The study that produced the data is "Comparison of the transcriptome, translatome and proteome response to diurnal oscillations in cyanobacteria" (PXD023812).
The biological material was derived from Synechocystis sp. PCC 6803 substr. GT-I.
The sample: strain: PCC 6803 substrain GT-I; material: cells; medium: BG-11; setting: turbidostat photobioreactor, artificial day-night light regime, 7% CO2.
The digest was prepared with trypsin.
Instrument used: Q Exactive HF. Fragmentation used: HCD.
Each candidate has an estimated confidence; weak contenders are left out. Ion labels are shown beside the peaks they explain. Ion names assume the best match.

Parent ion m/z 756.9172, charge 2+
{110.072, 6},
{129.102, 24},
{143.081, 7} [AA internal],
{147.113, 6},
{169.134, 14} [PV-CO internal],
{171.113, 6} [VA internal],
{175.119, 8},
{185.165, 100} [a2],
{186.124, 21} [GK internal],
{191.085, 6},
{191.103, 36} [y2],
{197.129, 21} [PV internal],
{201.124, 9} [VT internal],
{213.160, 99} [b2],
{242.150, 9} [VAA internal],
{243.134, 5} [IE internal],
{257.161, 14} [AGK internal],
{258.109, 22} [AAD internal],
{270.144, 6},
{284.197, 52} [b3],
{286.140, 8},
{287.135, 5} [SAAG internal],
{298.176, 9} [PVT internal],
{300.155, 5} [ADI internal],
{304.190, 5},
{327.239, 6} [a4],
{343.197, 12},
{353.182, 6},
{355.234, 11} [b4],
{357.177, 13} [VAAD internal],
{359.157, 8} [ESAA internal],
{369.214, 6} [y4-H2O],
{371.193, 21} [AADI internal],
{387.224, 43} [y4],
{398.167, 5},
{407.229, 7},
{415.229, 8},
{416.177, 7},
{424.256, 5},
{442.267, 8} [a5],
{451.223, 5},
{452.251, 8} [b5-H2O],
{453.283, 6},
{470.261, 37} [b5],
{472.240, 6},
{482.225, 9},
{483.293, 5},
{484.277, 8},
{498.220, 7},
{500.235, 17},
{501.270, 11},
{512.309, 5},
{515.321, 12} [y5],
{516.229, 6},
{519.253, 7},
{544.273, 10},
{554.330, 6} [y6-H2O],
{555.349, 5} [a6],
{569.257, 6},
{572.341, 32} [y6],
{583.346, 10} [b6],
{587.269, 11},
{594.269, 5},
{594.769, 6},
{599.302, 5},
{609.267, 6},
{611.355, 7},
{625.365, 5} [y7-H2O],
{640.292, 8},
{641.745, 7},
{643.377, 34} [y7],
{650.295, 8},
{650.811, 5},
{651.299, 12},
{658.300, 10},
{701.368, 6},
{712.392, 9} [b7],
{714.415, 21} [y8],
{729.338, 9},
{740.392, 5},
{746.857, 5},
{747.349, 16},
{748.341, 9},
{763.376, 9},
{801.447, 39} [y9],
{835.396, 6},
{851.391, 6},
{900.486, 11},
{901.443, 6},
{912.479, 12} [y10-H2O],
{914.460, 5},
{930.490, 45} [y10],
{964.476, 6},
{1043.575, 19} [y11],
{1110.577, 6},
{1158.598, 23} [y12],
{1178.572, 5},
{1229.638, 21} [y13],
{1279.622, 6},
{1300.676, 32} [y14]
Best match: IVAADIESAAGKPVTA - high
Modifications: none
Chemical formula: C66H113N17O23
Monoisotopic mass: 1511.8195 Da
Precursor mass error: +0.2 ppm
Bonds covered: 12 of 15
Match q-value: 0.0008
Protein's organism: Synechocystis sp.
Measured neutral mass: 1511.820 Da